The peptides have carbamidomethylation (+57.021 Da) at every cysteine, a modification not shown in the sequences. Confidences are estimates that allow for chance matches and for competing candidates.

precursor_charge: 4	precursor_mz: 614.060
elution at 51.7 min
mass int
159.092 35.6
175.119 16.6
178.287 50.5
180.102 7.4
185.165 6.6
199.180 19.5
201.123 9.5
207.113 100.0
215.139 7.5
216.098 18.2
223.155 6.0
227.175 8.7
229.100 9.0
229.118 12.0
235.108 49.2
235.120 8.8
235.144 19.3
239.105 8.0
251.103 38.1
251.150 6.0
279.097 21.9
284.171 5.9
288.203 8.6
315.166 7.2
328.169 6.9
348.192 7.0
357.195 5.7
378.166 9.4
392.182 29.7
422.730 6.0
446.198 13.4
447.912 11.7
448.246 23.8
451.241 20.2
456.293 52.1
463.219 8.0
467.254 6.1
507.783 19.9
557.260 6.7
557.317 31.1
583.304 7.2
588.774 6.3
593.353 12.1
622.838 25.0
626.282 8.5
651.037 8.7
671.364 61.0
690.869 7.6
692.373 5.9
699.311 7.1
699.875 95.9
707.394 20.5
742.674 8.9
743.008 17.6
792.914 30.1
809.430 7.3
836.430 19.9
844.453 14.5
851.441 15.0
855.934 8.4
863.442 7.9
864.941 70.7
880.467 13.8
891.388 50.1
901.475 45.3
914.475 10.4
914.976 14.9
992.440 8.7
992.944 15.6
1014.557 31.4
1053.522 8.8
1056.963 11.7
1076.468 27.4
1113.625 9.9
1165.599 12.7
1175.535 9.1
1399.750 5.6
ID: AYIDYVGSWGPMVLGHNHPAIR - confident
Molecular formula: C113H165N31O29S; Calculated monoisotopic mass: 2452.2110 Da; Matched intensity: 68%; Bonds covered: 19 of 21; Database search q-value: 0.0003; Source protein: Glutamate-1-semialdehyde 2,1-aminomutase (hemL, Q8X4V5); Location: 51-72; Taxon: Escherichia coli; Observed mass: 2452.211 Da; Order not shown by the fragments: A1-Y2, P19-A20
Peak labels:
- 159.092: imm. W
- 175.119: y1
- 201.123: int ID-CO
- 207.113: a2
- 229.100: int PM
- 229.118: int ID
- 235.108: b2
- 235.120: int HP
- 251.103: int DY-CO
- 279.097: int DY
- 288.203: y2
- 328.169: int PMV
- 348.192: b3
- 378.166: int DYV
- 392.182: int YID
- 422.730: y7 2+
- 447.912: y12 3+
- 451.241: y8 2+
- 456.293: y4
- 463.219: b4
- 507.783: y9 2+
- 557.317: y10 2+
- 593.353: y5
- 622.838: y11 2+
- 626.282: b5
- 671.364: y12 2+
- 699.875: y13 2+
- 707.394: y6
- 792.914: y14 2+
- 836.430: y15 2+
- 844.453: y7
- 855.934: y16-H2O 2+
- 864.941: y16 2+
- 901.475: y8
- 914.475: y17 2+
- 914.976: y17 2+ 13C
- 1014.557: y9
- 1053.522: y19 2+
- 1113.625: y10

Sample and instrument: The sample was sourced from Escherichia coli. Sample details: run type: fraction series; strain: K12; material: affinity pull-down eluate from cell lysate; genotype: SPA-tagged yacL; treatment: anti-FLAG pull-down, bait YacL; extract: sulfo-SDA crosslinked tryptic peptides, peptide size exclusion fraction; fraction: SEC fraction 08. Enzymatic digestion was performed using trypsin. The mass spectrometer was Orbitrap Fusion Lumos.